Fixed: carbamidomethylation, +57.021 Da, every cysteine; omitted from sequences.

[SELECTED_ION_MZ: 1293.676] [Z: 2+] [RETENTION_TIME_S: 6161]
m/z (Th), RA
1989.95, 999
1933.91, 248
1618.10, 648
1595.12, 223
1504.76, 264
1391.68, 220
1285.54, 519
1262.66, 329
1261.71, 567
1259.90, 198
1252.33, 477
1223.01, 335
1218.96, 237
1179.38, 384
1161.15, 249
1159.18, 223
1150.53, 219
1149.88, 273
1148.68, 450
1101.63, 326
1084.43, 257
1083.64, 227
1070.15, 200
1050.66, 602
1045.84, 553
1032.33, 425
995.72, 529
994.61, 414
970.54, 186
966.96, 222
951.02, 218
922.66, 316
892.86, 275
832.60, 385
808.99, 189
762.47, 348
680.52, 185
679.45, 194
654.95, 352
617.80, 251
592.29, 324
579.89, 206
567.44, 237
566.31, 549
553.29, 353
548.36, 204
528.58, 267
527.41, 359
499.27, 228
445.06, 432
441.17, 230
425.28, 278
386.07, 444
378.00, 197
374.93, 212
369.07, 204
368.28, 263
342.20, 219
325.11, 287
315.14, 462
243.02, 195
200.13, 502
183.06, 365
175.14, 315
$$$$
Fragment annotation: y1 +R = 175.14, y4 +EFD = 566.31, y5 +I = 679.45, y10 = 1148.68, y11 +I = 1261.71, y14++ +LLE = 808.99, y17++ +AED = 966.96, y23++ = 1223.01, b3 +AAG = 200.13, b5 +AD = 386.07, b6 +I = 499.27, b11 = 970.54, b12 +L = 1083.64, y4-H2O = 548.36, b5-H2O = 368.28, y4 iso1 = 567.44, y11 iso1 = 1262.66
Best hit: AAGADIVGAEDLLEIVQGGKIEFDR
Conf.: high
Elemental formula: C113H184N30O39
Monoisotopic mass: 2585.3337 Da
Share of listed intensity explained: 26%
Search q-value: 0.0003
Protein match: Large ribosomal subunit protein uL1 (rplA, A9W8M1)
Location: 89-113
Organism: Methylorubrum extorquens
Observed mass: 2585.337 Da

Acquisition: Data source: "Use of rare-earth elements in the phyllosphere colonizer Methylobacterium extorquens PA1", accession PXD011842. The sample was taken from Methylorubrum extorquens PA1. Sample details: strain: PA1; material: bacterial cells. Proteolytic enzyme: trypsin. Recorded with HCD fragmentation (instrument: Orbitrap Fusion). Low-resolution MS/MS; allow 0.5 m/z on fragment masses.